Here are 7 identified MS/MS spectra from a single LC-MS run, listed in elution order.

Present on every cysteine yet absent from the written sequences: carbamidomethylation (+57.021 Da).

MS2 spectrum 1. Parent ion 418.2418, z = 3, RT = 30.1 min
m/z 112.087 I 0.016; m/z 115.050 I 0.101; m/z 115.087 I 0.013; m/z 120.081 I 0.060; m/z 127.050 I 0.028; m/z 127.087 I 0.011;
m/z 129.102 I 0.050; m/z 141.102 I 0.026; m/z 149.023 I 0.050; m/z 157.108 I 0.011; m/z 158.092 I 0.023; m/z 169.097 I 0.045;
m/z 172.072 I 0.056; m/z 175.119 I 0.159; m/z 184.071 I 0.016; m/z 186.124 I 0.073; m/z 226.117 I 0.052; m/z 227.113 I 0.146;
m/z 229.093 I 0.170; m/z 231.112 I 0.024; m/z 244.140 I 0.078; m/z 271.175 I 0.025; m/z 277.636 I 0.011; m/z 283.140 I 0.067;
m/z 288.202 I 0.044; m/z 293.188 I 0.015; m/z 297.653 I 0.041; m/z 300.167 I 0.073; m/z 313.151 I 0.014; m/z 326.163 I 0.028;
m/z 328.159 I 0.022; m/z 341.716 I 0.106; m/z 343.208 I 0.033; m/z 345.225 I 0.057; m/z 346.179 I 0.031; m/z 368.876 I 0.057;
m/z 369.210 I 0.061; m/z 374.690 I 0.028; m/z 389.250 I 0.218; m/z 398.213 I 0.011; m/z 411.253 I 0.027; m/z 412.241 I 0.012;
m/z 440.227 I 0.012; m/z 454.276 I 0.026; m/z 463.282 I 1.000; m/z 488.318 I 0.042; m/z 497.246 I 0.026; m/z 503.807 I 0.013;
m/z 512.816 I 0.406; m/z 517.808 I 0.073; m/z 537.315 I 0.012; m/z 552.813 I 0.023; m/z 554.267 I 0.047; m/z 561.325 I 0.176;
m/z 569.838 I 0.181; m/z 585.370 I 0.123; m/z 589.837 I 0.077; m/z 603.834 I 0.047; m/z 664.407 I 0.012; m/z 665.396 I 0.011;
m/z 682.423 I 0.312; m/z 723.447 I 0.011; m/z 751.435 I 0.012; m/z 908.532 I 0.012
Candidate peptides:
#1 GGNVSRPPVTLR (99%)
Mods: none
Backbone bonds with an ion: 9 of 11
Organism: Homo sapiens
Matched peaks:
- 463.28: y8++
- 512.82: y9++
- 682.42: y6
- 389.25: y3
- 569.84: y10++
- 561.33: y10-NH3++
- 229.09: b3
- 175.12: y1
- 585.37: y5
- 341.72: y6++
- 115.05: b2
- 244.14: internal SR
- 589.84: y11-NH3++
- 300.17: a4
- 186.12: y3-H2O++
- 172.07: internal GN
- 554.27: b6-NH3
- 288.20: y2
- 488.32: y4
- 343.21: internal VSR
- 374.69: b8-NH3++
- 326.16: b7-NH3++
- 411.25: y7-NH3++
- 454.28: y8-H2O++
- 271.18: y2-NH3
- 158.09: y1-NH3
- 328.16: b4
- 112.09: immonium R-NH3
- 293.19: y5++
- 503.81: y9-H2O++
- 412.24: precursor-H2O+++
- 908.53: y8-NH3
- 664.41: y6-H2O
- 157.11: y1-H2O
- 277.64: b6-NH3++
- 665.40: y6-NH3

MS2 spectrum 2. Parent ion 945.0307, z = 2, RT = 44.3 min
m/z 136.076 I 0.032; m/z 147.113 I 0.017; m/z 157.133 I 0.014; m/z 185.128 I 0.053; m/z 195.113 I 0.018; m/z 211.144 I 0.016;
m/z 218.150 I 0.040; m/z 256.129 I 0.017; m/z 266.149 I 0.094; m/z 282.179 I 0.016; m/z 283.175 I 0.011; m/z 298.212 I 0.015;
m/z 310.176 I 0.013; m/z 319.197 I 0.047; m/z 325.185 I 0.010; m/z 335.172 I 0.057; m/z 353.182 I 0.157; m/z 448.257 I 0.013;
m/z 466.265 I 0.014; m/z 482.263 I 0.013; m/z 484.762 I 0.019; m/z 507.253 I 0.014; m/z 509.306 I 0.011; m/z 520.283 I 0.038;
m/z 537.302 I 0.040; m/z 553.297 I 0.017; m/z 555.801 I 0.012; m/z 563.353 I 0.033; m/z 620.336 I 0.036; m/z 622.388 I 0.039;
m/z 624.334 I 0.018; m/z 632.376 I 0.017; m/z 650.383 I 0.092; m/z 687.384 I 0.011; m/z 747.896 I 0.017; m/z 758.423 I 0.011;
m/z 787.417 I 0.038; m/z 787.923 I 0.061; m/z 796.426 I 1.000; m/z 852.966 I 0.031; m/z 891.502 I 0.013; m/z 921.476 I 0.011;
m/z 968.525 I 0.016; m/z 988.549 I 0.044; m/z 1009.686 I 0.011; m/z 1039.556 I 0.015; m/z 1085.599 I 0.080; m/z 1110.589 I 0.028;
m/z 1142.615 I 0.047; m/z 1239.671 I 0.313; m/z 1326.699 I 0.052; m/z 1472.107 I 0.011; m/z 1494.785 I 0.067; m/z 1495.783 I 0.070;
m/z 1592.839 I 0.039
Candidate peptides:
#1 LALPPASPGPPPGLAAYTAK (99%)
Mods: none
Backbone bonds with an ion: 15 of 19
Organism: Homo sapiens
Matched peaks:
- 796.43: y17++
- 1239.67: y13
- 353.18: internal PPAS
- 266.15: internal PPA
- 650.38: b7
- 1085.60: y11
- 1495.78: y16 M+1
- 1494.79: y16
- 787.92: y17-H2O++ M+1
- 185.13: b2
- 1326.70: y14
- 319.20: y3
- 1142.62: y12
- 988.55: y10
- 218.15: y2
- 622.39: a7
- 787.42: y17-H2O++
- 620.34: y13++
- 563.35: b6
- 136.08: immonium Y
- 852.97: y18++
- 195.11: internal PP
- 624.33: y6
- 632.38: b7-H2O
- 553.30: y5
- 256.13: internal PAS
- 147.11: y1
- 747.90: y16++
- 282.18: internal ALP
- 211.14: internal LP
- 298.21: b3
- 507.25: internal PPASPG
- 157.13: a2
- 482.26: y4
- 891.50: y9

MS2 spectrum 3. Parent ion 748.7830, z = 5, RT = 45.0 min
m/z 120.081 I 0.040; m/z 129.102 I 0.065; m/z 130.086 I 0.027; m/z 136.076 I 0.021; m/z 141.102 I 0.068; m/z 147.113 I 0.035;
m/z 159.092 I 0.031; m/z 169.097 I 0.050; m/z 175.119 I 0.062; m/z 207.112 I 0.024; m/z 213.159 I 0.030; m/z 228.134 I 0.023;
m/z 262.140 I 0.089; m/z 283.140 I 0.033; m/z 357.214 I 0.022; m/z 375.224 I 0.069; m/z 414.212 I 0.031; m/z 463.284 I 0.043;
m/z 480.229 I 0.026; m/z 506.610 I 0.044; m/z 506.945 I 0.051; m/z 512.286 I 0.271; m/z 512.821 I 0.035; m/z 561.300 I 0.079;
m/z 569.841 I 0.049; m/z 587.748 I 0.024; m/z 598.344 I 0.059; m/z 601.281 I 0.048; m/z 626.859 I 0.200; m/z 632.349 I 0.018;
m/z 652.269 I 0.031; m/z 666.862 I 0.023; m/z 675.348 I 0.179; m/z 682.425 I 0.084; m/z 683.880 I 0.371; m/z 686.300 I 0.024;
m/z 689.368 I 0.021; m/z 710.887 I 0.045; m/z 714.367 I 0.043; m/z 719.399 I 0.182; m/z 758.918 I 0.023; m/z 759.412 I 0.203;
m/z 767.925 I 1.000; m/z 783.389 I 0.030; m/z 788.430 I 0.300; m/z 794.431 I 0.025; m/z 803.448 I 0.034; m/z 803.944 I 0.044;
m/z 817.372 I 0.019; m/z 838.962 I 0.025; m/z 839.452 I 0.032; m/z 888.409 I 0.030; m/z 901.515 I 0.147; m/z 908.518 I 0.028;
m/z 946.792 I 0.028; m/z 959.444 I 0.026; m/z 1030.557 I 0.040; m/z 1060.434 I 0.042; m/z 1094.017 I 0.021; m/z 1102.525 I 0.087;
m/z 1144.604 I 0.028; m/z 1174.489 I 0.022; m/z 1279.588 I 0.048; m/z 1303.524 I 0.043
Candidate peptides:
#1 AVFHAVSM[Oxidation]IAFKLDEDLCAAPANGGNVSRPPVTLR (90%)
Mods: oxidation on M8
Backbone bonds with an ion: 12 of 34
Organism: Homo sapiens
Matched peaks:
- 767.93: y15++
- 683.88: y13++
- 512.29: y15+++
- 759.41: y15-NH3++
- 626.86: y12++
- 719.40: y14++
- 682.43: y6
- 141.10: internal AP-CO
- 175.12: y1
- 598.34: y11++
- 169.10: internal AP
- 569.84: y10++
- 710.89: y14-NH3++
- 803.94: y16++ M+1
- 463.28: y8++
- 120.08: immonium F
- 512.82: y9++
- 803.45: y16++
- 283.14: internal PAN
- 794.43: y16-H2O++
- 838.96: y17++
- 758.92: y15-H2O++
- 357.21: internal KLD

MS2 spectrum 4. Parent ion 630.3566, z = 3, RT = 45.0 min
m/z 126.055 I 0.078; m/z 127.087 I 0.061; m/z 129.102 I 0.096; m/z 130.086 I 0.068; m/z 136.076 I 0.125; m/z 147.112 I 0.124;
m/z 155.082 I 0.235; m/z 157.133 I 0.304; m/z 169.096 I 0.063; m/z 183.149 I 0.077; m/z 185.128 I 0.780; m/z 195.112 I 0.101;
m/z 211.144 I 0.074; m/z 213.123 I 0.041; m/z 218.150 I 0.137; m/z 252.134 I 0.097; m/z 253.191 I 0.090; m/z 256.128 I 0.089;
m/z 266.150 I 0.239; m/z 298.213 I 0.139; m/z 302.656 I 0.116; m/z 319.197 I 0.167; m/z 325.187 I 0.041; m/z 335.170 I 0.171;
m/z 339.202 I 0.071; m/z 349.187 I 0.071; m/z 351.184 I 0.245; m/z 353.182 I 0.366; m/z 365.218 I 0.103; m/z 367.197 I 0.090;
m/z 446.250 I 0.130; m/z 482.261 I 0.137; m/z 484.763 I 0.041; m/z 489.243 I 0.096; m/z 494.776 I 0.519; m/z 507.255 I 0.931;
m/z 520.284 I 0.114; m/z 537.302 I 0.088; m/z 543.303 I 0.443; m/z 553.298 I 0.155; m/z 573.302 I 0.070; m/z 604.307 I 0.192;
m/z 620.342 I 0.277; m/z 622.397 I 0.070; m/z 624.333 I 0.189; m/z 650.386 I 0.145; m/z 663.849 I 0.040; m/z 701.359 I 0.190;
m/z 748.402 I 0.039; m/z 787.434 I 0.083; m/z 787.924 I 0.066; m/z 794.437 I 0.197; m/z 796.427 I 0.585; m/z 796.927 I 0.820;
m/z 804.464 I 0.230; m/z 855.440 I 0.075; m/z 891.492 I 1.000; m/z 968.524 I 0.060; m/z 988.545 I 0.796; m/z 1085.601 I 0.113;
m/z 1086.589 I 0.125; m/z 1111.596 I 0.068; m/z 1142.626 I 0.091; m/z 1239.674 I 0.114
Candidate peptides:
#1 LALPPASPGPPPGLAAYTAK (99%)
Mods: none
Backbone bonds with an ion: 15 of 19
Organism: Homo sapiens
Matched peaks:
- 891.49: y9
- 507.26: internal PPASPG
- 796.93: y17++ M+1
- 988.55: y10
- 185.13: b2
- 796.43: y17++
- 494.78: y10++
- 543.30: y11++
- 353.18: internal PPAS
- 157.13: a2
- 620.34: y13++
- 266.15: internal PPA
- 155.08: internal PG
- 804.46: b9
- 794.44: y8
- 624.33: y6
- 319.20: y3
- 553.30: y5
- 650.39: b7
- 298.21: b3
- 218.15: y2
- 482.26: y4
- 446.25: y9++
- 136.08: immonium Y
- 147.11: y1
- 1239.67: y13
- 1085.60: y11
- 365.22: internal PPGL
- 195.11: internal PP
- 252.13: internal PGP
- 129.10: y1-H2O
- 1142.63: y12
- 256.13: internal PAS
- 183.15: internal LP-CO
- 211.14: internal LP
- 339.20: internal PGLA
- 349.19: internal PGPP
- 573.30: internal PGLAAY
- 130.09: y1-NH3
- 169.10: internal PA
- 127.09: internal PG-CO
- 663.85: y14++

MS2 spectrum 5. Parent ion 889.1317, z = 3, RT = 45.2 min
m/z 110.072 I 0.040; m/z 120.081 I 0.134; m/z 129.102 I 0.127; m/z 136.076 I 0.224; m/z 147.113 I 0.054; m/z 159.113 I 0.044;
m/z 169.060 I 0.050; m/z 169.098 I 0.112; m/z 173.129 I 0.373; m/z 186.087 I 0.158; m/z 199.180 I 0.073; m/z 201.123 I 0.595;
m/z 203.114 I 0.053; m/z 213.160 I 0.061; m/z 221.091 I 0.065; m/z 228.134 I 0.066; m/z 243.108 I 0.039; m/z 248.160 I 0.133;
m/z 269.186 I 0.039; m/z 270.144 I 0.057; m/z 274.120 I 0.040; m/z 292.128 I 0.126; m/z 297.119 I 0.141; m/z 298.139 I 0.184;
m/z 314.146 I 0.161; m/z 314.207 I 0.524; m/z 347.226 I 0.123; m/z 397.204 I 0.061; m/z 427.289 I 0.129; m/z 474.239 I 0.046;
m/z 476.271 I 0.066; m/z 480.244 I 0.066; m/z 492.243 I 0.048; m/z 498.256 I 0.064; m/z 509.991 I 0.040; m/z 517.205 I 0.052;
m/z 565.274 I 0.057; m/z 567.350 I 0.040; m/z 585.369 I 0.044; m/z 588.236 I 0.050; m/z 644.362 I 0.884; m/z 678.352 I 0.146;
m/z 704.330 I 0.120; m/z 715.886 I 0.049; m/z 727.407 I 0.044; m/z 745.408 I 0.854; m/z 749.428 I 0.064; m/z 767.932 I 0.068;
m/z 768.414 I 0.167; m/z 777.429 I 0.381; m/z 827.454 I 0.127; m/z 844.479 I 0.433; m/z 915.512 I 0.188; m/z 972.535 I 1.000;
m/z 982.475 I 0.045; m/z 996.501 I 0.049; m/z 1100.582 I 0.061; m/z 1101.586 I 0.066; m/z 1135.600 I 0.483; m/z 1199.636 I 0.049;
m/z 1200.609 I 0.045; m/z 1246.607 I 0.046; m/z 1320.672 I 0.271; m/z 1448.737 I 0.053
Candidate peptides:
#1 TVLLSANQGFSVQGQYGAVTPAEVTK (99%)
Mods: none
Backbone bonds with an ion: 16 of 25
Organism: Homo sapiens
Matched peaks:
- 972.54: y10
- 644.36: y6
- 745.41: y7
- 201.12: b2
- 314.21: b3
- 1135.60: y11
- 844.48: y8
- 173.13: a2
- 1320.67: y13
- 136.08: immonium Y
- 915.51: y9
- 298.14: internal PAE
- 314.15: internal ANQ
- 186.09: internal AN
- 120.08: immonium F
- 248.16: y2
- 427.29: b4
- 129.10: y1-H2O
- 827.45: b8
- 292.13: internal QY
- 347.23: y3
- 169.10: internal PA
- 228.13: internal VQ
- 476.27: y4
- 1101.59: b11-H2O M+1
- 221.09: internal YG
- 498.26: internal PAEVT
- 213.16: internal VL
- 1100.58: b11-H2O
- 270.14: internal TPA
- 147.11: y1
- 1448.74: y14
- 1199.64: b12-H2O
- 727.41: y7-H2O
- 567.35: b6-H2O
- 243.11: internal NQ

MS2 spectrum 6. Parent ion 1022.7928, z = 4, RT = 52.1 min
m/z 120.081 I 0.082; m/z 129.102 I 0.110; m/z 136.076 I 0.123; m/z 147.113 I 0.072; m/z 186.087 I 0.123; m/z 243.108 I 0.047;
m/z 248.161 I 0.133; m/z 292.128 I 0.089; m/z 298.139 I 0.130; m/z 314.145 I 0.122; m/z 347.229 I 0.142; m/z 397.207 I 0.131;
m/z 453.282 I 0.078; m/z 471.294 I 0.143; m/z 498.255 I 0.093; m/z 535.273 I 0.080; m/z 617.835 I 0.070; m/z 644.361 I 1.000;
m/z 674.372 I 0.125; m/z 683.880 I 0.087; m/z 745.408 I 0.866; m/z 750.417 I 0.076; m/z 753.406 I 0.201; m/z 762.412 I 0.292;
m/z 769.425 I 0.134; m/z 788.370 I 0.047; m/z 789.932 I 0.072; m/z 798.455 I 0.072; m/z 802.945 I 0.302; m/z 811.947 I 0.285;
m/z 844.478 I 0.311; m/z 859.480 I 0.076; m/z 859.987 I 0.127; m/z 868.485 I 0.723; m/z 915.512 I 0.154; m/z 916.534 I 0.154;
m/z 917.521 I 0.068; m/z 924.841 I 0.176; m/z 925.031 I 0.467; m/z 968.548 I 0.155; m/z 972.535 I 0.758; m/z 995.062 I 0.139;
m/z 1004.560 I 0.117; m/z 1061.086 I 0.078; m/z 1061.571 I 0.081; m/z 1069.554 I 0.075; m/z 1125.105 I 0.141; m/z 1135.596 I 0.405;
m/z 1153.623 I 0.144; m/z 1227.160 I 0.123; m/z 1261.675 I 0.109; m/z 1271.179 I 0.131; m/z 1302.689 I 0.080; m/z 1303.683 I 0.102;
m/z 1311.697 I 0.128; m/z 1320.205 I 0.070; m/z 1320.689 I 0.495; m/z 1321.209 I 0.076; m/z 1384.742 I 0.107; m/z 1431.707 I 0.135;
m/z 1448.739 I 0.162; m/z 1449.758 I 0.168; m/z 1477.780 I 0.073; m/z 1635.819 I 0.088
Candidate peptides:
#1 KGATIPYHPSLSLGTVLLSANQGFSVQGQYGAVTPAEVTK via the M+1 peak (85%)
Mods: none
Backbone bonds with an ion: 20 of 39
Organism: Homo sapiens
Matched peaks:
- 644.36: y6
- 745.41: y7
- 972.54: y10
- 1320.69: y13
- 925.03: b18++
- 1135.60: y11
- 844.48: y8
- 802.95: b16-H2O++
- 762.41: b15++
- 811.95: b16++
- 753.41: b15-H2O++
- 1448.74: y14
- 968.55: b19++
- 915.51: y9
- 1153.62: b23++
- 471.29: b5
- 347.23: y3
- 1125.11: b22++
- 995.06: b20-H2O++
- 1431.71: y14-NH3
- 769.43: b23+++
- 248.16: y2
- 397.21: internal PAEV
- 298.14: internal PAE
- 1311.70: b26-NH3++
- 859.99: b17-H2O++ M+1
- 674.37: b13-H2O++
- 186.09: internal AN
- 136.08: immonium Y
- 1227.16: b24++
- 314.15: internal ANQ
- 129.10: y1-H2O
- 1261.68: b25-H2O++
- 498.26: internal PAEVT
- 292.13: internal QY
- 120.08: b3-H2O++
- 453.28: b5-H2O
- 1061.09: b21++
- 859.48: b17-H2O++
- 750.42: b22+++
- 147.11: y1
- 617.84: b12-H2O++
- 1320.21: b26++
- 243.11: internal NQ

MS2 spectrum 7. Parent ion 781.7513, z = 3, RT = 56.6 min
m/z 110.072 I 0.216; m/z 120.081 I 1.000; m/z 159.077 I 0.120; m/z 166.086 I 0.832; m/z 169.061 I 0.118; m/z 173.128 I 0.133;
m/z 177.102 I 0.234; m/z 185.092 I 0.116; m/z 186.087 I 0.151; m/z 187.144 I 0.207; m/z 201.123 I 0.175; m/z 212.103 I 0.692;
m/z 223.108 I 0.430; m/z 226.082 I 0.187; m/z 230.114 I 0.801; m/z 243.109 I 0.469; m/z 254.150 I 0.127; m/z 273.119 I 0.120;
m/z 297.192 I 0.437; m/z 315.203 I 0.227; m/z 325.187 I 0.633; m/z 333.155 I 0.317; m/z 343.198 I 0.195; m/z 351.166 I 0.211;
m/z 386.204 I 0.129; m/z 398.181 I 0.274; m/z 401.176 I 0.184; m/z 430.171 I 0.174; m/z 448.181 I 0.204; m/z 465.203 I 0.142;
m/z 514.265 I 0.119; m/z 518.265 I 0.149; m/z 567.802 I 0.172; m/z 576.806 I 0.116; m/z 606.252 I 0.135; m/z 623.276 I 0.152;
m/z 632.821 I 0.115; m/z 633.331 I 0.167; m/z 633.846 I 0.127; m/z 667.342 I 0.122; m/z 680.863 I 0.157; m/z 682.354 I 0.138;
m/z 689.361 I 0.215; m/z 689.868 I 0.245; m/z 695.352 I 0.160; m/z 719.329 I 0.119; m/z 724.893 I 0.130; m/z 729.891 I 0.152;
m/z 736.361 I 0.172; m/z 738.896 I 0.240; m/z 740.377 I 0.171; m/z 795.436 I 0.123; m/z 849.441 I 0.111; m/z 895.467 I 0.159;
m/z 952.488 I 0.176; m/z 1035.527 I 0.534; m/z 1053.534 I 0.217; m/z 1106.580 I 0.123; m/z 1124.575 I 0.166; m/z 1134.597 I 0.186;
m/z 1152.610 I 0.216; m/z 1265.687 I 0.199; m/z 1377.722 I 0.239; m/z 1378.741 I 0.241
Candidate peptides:
#1 GATIPYHPSLSLGTVLLSANQGF (99%)
Mods: none
Backbone bonds with an ion: 13 of 22
Organism: Homo sapiens
Matched peaks:
- 120.08: immonium F
- 166.09: y1
- 230.11: b3
- 212.10: b3-H2O
- 325.19: b4-H2O
- 243.11: internal NQ
- 223.11: y2
- 333.16: y3-H2O
- 398.18: internal PYH
- 689.87: b14-H2O++ M+1
- 738.90: b15-H2O++
- 1377.72: b14-H2O
- 315.20: a4
- 110.07: immonium H
- 689.36: b14-H2O++
- 351.17: y3
- 448.18: y4-NH3
- 343.20: b4
- 1134.60: y22-H2O++
- 401.18: internal SANQ
- 952.49: y18++
- 201.12: internal SL
- 736.36: y7
- 740.38: b7
- 1124.58: b11
- 695.35: internal PYHPSL
- 623.28: y6
- 186.09: internal AN
- 465.20: y4
- 606.25: y6-NH3
- 173.13: internal SL-CO
- 386.20: internal LSAN
- 1106.58: y11
- 795.44: b16-H2O++
- 273.12: internal SAN
- 159.08: internal GT
- 719.33: y7-NH3
- 185.09: internal PS
- 849.44: y8

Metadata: Sample organism: Homo sapiens. Fragment ions were generated by HCD.